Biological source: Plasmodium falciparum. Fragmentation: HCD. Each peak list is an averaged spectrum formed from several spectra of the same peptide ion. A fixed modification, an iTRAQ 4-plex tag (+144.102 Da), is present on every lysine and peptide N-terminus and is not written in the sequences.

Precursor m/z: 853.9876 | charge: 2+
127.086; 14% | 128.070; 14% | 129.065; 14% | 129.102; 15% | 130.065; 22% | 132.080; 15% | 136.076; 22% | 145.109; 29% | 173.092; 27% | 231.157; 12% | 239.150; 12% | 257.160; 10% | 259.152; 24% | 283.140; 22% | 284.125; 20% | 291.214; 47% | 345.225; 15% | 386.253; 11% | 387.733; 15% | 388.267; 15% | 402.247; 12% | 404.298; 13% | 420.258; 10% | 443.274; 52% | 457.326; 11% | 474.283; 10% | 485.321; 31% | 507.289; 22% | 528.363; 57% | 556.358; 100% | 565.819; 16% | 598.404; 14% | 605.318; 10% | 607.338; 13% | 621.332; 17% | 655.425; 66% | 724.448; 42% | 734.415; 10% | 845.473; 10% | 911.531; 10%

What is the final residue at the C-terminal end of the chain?
It is lysine (K).

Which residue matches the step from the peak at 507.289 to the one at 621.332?
The difference is 114.043, which corresponds to asparagine (N), residue mass 114.043.

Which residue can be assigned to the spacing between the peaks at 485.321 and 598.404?
The spacing of 113.083 matches leucine or isoleucine (L/I), whose residue mass is 113.084.

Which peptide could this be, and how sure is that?
1. NILINNFLNSEK | 0.99

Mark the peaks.
whole tag 145.109; a1 231.157; b1 259.152; y1 291.214; y2-H2O 402.247; y2 420.258; a3 457.326; b3 485.321; y3 507.289; b4 598.404; y4 621.332; y5 734.415; prec-NH3²⁺ 845.473

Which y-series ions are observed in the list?
y1, y2, y3, y4 and y5.

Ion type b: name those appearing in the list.
b1, b3 and b4.